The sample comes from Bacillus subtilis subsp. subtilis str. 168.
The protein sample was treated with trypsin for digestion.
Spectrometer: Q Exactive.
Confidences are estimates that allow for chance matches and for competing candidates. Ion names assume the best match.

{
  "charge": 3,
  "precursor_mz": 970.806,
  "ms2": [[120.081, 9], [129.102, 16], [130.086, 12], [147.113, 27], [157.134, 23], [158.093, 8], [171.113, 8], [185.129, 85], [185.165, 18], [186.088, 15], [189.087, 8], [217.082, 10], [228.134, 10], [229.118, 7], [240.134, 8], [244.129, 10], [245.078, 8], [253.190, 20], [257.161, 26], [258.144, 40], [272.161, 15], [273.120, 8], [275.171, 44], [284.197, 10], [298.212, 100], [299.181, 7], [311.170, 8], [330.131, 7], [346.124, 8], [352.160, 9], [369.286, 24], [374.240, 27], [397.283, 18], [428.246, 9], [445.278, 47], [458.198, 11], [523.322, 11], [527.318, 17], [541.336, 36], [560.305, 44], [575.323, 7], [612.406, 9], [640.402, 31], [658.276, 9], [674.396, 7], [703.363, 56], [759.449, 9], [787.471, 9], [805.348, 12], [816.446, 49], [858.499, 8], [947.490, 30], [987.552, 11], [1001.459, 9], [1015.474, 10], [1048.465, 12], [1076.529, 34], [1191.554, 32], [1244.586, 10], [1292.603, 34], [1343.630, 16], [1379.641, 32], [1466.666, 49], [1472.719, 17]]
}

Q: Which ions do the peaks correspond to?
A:
y1 +K 147.11
y2 +Q 275.17
y3 +V 374.24
y4 +A 445.28
y5 +D 560.31
y6 +E[Methyl] 703.36
y7 +L 816.45
y8 +M 947.49
y9 +E 1076.53
y10 +D 1191.55
y11 +T 1292.60
y12 +S 1379.64
y13 +S 1466.67
b2 +LA 185.13
b3 +L 298.21
b4 +V 397.28
b6 +SG 541.34
b7 +V 640.40
b8 +F 787.47
b9 +A 858.50
b10 +E 987.55
y1-H2O 129.10
y1-NH3 130.09
y2-H2O 257.16
y2-NH3 258.14
y4-NH3 428.25
b6-H2O 523.32
a2 157.13
a4 369.29
a7 612.41
int(GQ-CO) 158.09
int(AV) 171.11
int(GQ) 186.09
int(ST) 189.09
int(ES) 217.08
int(VQ) 228.13
int(VSG) 244.13
int(DE) 245.08
int(SGQ) 273.12
int(ALV) 284.20
int(E[Methyl]DA) 330.13
int(TDE) 346.12
Imm-F 120.08

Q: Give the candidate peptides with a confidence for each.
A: {"LALVSGVFAESGQNASSTDEMLE[Methyl]DAVQK": "highly likely"}

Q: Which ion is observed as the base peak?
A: The ion at m/z 298.212 is b3, corresponding to the first 3 residues (LAL), charge 1+.